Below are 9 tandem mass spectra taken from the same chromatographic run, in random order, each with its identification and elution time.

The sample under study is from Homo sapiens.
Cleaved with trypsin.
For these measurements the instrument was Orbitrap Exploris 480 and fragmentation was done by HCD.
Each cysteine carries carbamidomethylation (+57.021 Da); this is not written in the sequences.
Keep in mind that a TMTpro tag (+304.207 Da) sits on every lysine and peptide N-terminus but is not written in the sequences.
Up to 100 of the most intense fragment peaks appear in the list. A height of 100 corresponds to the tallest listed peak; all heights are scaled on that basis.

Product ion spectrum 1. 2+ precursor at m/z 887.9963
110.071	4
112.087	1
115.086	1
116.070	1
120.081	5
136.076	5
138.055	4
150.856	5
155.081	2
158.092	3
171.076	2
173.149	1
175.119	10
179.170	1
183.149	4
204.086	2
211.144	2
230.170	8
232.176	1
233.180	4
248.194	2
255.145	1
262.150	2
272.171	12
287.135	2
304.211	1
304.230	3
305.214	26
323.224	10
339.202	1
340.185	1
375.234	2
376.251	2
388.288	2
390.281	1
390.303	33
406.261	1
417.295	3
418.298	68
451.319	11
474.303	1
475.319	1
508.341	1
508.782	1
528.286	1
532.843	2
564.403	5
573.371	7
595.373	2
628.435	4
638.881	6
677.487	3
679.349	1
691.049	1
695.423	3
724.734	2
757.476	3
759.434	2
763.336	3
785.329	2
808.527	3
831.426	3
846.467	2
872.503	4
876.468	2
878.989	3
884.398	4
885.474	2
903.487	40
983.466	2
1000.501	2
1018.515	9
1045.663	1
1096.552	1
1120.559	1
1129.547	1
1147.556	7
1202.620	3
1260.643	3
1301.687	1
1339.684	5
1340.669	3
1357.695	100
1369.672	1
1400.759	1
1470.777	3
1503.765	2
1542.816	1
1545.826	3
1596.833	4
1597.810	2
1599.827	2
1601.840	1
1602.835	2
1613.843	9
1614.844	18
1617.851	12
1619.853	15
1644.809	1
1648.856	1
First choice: IPIEDGSGEVVLSR
Probability correct: 99%
Matched peaks: y13 1357.695, b1 418.298, y9 903.487, a1 390.303, whole tag 305.214, y1 175.119, y10 1018.515, y11 1147.556, y5 573.371, y13-H2O 1339.684, b5 872.503, int PI-CO 183.149, b3 628.435, y13-NH3 1340.669, y12 1260.643, b9 1202.620, y1-NH3 158.092, b4 757.476, p-H2O++ 878.989, y2 262.150, int PI 211.144, y7 759.434, y9-H2O 885.474, y3 375.234, y8 846.467, y10-H2O 1000.501, y13++ 679.349, int PIE 340.185, y11-H2O 1129.547, y4 474.303, b11 1400.759, b10 1301.687, imm. R-NH3 112.087
Recorded at 82.7 min

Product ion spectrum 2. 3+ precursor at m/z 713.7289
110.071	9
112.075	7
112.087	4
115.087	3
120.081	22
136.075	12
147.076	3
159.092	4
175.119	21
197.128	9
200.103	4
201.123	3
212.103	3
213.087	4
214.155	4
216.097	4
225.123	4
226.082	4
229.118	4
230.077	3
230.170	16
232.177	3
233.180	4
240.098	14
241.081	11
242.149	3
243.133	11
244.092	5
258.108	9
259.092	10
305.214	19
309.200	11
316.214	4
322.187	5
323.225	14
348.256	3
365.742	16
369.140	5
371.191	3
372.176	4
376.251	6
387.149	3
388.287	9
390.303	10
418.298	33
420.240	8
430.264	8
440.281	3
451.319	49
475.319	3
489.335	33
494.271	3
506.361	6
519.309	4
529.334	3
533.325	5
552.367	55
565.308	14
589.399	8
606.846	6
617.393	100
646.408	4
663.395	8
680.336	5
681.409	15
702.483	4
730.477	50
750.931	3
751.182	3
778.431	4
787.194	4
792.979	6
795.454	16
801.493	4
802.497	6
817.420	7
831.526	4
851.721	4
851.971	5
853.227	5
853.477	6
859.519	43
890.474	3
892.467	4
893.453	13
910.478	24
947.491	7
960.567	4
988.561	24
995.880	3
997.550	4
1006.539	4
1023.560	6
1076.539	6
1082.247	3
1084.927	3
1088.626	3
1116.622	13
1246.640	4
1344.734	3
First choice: IAQLEEQLDNETK
Probability correct: 99%
Matched peaks: b3 617.393, y2 552.367, b4 730.477, y1 451.319, b5 859.519, b2 489.335, b1 418.298, y5 910.478, b6 988.561, whole tag 305.214, y4 795.454, y3 681.409, int EQ-H2O 240.098, y5-NH3 893.453, b7 1116.622, int EE-H2O 241.081, int LE 243.133, a1 390.303, int EE 259.092, int EQ 258.108, y3-H2O 663.395, a3 589.399, y11-NH3++ 817.420, y6 1023.560, int EEQ-H2O 369.140, int NE 244.092, a5 831.526, a4 702.483, int NE-CO 216.097, a6 960.567, int NE-H2O 226.082, y5-H2O 892.467, int QL-CO 214.155, int LE-H2O 225.123, int LD 229.118, int LEE 372.176, y4-NH3 778.431, y6-NH3 1006.539, int AQ 200.103, b9 1344.734, a7 1088.626, int DN 230.077, int QLE 371.191, int LD-CO 201.123, int EEQ 387.149, int QL 242.149
Recorded at 89.0 min

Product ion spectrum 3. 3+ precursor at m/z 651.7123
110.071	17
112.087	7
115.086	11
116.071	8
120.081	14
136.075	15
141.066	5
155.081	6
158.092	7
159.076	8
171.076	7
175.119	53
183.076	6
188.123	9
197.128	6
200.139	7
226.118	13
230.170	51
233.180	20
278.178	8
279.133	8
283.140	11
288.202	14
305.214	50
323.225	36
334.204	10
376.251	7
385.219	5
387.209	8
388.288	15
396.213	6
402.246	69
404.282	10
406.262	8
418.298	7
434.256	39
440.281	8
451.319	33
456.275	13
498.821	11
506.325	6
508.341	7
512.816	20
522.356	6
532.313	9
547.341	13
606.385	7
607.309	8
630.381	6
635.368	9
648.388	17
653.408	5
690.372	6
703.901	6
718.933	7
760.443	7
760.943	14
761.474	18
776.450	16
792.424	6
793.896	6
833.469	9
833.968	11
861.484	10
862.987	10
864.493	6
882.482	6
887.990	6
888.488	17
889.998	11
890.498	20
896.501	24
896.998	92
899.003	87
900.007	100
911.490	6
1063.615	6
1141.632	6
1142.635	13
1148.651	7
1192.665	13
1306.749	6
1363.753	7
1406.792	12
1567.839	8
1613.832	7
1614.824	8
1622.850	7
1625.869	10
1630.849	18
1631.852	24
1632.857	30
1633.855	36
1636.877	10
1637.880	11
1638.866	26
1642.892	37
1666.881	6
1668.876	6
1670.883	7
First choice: EITLENKDNIR
Probability correct: 99%
Matched peaks: y3 402.246, y1 175.119, whole tag 305.214, b1 434.256, b4 761.474, b3 648.388, b8++ 776.450, y2 288.202, b2 547.341, y7 1192.665, y9 1406.792, b9++ isotope 833.968, y6++ 532.313, b9++ 833.469, a1 406.262, y1-NH3 158.092, imm. R-NH3 112.087, b7++ 718.933, y10++ 760.443, y9++ 703.901, y6 1063.615, b3-H2O 630.381, y3-NH3 385.219
Recorded at 59.1 min

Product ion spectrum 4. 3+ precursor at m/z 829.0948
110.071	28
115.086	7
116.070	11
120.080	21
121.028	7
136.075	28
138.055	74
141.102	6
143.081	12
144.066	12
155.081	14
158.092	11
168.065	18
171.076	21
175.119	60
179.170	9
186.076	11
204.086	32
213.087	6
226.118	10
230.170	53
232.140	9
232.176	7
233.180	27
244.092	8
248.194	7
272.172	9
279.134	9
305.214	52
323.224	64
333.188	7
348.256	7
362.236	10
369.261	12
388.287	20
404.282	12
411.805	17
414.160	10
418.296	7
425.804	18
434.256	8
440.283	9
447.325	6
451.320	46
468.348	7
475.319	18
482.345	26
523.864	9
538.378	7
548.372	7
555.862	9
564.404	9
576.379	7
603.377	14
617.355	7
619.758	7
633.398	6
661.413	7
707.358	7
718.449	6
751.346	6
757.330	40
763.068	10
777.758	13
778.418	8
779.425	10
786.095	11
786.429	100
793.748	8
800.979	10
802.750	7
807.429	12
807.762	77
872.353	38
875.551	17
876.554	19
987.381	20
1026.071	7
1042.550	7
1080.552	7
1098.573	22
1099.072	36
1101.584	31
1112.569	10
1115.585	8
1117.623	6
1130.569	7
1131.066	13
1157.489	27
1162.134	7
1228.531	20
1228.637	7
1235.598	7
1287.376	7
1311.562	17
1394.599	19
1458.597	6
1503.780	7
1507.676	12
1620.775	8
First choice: KLLM[Oxidation]M[Oxidation]AGIDDCYTSAR
Probability correct: 99%
Matched peaks: p-CH4SO+++ 807.762, y1 175.119, whole tag 305.214, y6 757.330, y7 872.353, imm. Y 136.075, y10 1157.489, b3++ 482.345, y11 1228.531, y8 987.381, b2++ 425.804, y12-CH4SO 1311.562, b1++ 369.261, y1-NH3 158.092, b4++ 555.862, y3 333.188, y13-CH4SO 1458.597
Recorded at 69.4 min

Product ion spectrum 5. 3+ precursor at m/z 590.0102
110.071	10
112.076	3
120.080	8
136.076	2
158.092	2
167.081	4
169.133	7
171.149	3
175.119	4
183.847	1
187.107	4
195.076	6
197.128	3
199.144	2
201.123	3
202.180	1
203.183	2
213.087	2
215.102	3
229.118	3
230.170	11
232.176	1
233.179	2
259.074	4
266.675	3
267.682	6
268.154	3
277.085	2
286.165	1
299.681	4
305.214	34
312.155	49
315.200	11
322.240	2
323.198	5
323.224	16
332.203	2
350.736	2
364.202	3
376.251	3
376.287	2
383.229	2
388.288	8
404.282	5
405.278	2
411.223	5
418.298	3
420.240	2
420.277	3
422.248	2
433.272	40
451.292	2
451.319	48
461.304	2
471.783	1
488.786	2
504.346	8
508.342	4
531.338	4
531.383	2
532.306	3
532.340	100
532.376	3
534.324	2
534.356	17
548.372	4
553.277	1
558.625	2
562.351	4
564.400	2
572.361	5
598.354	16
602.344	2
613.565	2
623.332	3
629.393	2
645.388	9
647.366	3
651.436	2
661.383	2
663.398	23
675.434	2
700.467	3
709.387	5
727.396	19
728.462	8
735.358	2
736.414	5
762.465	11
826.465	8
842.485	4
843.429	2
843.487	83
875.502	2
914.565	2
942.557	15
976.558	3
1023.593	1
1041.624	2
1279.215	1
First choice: QVPVDVVEM[Oxidation]K
Probability correct: 99%
Matched peaks: b2 532.340, b5 843.487, int PVD 312.155, y1 451.319, b1 433.272, whole tag 305.214, y3-CH4SO 663.398, y3 727.396, y2-CH4SO 534.356, y2 598.354, b6 942.557, y4-CH4SO 762.465, b4 728.462, a2 504.346, y4 826.465, int VP-CO 169.133, y2-CH4SO++ 267.682, y3-H2O 709.387, int VPVD 411.223, int VD-CO 187.107, int EM[Oxidation]-H2O 259.074, y2++ 299.681, int VP 197.128, y3++ 364.202, int VE 229.118, int VD 215.102, a4 700.467, int VV-CO 171.149, y6-CH4SO 976.558, int VE-CO 201.123, b7 1041.624, int EM[Oxidation] 277.085, a1 405.278, b3 629.393, a6 914.565, y3-CH4SO++ 332.203, int VV 199.144
Recorded at 72.4 min

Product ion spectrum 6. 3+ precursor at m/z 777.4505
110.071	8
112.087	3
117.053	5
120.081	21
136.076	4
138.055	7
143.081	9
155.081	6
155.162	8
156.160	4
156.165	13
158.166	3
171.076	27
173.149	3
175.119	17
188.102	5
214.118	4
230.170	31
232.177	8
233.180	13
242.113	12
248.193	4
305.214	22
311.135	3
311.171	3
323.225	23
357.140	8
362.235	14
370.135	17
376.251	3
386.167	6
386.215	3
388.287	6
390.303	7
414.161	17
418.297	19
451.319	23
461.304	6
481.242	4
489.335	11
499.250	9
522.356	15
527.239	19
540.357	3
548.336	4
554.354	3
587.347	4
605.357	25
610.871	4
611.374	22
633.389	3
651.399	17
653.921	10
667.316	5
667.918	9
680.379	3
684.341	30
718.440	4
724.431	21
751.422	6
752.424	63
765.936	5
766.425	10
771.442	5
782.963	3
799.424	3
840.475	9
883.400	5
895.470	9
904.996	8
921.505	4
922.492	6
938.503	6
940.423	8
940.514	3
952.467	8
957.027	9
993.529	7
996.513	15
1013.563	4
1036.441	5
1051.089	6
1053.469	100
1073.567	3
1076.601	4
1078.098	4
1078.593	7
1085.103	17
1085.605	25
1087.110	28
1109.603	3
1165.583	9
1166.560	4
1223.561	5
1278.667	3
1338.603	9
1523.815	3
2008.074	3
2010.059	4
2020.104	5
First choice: LAGKENITEDEAK
Probability correct: 99%
Matched peaks: y1 451.319, b6++ 611.374, whole tag 305.214, b1 418.297, y3 651.399, y6 996.513, y2 522.356, b2 489.335, y4 766.425, y5 895.470, b10++ 840.475, b7++ 667.918, y12++ 957.027, b11++ 904.996, a1 390.303, p-H2O+++ 771.442, b8++ 718.440, y11++ 921.505, b5++ 554.354, y3-H2O 633.389, y7 1109.603, b12++ 940.514, b9++ 782.963
Recorded at 59.7 min

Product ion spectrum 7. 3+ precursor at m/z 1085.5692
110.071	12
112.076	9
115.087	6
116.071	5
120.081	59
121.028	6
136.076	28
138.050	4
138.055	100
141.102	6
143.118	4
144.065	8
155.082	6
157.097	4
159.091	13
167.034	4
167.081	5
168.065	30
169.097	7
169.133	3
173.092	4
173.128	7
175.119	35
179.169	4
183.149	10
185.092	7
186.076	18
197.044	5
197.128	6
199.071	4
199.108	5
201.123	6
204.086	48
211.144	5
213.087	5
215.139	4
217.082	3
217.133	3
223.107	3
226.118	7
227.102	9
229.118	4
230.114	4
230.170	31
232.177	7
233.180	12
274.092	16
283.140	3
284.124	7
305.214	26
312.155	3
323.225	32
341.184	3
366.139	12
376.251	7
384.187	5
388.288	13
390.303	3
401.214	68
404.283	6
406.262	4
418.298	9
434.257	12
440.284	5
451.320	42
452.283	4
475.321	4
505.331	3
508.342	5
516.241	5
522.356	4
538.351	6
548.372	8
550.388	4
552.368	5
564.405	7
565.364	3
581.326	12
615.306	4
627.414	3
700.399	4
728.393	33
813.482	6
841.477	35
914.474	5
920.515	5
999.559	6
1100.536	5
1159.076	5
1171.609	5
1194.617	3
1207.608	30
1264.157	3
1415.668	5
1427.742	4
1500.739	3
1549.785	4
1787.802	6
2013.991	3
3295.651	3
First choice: EFFLPPKGWEWEGEWIVDPER
Probability correct: 90%
Matched peaks: y3 401.214, imm. F 120.081, b4 841.477, y1 175.119, b3 728.393, y17++ 1207.608, whole tag 305.214, imm. W 159.091, b2 581.326, b1 434.257, int PPKGWE 999.559, a4 813.482, y14 1787.802, y9 1100.536, b10++ 920.515, y7 914.474, y4 516.241, y16++ 1159.076, y11 1415.668, y3-NH3 384.187, a1 406.262, a3 700.399, y5 615.306, b18++ 1427.742, int PPK 627.414, b15++ 1264.157, int VDP 312.155
Recorded at 104.1 min

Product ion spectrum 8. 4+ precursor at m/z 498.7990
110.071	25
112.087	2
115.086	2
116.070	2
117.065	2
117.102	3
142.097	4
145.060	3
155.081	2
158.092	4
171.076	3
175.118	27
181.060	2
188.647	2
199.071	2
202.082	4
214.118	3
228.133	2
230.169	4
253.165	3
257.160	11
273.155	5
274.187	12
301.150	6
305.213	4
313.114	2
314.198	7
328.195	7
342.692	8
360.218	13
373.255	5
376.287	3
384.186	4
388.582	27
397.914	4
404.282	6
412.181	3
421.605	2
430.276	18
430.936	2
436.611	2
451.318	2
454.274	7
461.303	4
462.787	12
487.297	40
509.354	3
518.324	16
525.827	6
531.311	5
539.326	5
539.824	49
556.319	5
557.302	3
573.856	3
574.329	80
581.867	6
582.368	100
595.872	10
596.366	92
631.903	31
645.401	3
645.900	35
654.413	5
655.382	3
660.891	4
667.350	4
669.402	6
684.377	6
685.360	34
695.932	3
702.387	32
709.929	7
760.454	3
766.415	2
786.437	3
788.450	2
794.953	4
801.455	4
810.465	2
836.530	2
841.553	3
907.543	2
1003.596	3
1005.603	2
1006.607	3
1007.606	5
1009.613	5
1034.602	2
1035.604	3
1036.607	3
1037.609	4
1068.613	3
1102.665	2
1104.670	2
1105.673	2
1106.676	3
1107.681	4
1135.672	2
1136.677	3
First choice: VGGHLRPGIVQSGGVVR
Probability correct: 99%
Matched peaks: b9++ 596.366, y6 574.329, b8++ 539.824, y5 487.297, b10++ 645.900, y7-NH3 685.360, y7 702.387, y1 175.118, imm. H 110.071, y4 430.276, b3 518.324, b8+++ 360.218, b6++ 462.787, y2 274.187, y2-NH3 257.160, y7-H2O++ 342.692, b6-NH3++ 454.274, b11++ 709.929, b4++ 328.195, b1 404.282, y7-H2O 684.377, y13++ 669.402, int SGGV 301.150, y3 373.255, b8-NH3++ 531.311, y6-H2O 556.319, whole tag 305.213, b9+++ 397.914, y13-NH3++ 660.891, y1-NH3 158.092, int SGG 202.082, b2 461.303, y16++ 794.953, y8 801.455, int GGV 214.118, y16-NH3++ 786.437, b4 655.382, y11 1068.613, int SG 145.060, a1 376.287, y6-NH3 557.302, b6-NH3 907.543, b10+++ 430.936, imm. R-NH3 112.087, b14++ 810.465, int VQ 228.133, int PG 155.081, int SG-CO 117.065
Recorded at 47.9 min

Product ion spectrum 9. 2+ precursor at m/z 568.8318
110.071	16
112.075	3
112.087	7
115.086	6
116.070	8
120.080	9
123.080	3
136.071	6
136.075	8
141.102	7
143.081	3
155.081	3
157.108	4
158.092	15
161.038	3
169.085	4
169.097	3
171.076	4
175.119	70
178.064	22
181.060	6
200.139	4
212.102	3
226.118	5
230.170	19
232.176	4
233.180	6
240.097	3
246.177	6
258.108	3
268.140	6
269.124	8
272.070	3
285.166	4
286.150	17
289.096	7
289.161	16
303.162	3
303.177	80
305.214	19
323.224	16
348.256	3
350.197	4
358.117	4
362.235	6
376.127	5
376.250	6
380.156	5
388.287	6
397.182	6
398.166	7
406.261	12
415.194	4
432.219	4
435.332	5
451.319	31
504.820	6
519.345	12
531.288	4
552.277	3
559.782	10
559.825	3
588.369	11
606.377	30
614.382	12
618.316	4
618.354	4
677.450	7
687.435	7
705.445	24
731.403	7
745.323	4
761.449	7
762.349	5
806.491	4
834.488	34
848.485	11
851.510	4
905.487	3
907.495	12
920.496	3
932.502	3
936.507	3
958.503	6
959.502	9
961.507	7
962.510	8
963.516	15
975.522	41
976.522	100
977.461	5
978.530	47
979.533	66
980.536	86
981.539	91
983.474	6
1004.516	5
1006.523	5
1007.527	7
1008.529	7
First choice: TLSVEQR
Probability correct: 99%
Matched peaks: y2 303.177, y1 175.119, b5 834.488, b3 606.377, b4 705.445, whole tag 305.214, y2-NH3 286.150, y1-NH3 158.092, b2 519.345, b1 406.261, b3-H2O 588.369, imm. R-NH3 112.087, y6 731.403, a4 677.450, b4-H2O 687.435, y4 531.288, a5 806.491, y1-H2O 157.108, y5 618.316, y3 432.219, y2-H2O 285.166, y3-NH3 415.194, p-H2O++ 559.825
Recorded at 38.5 min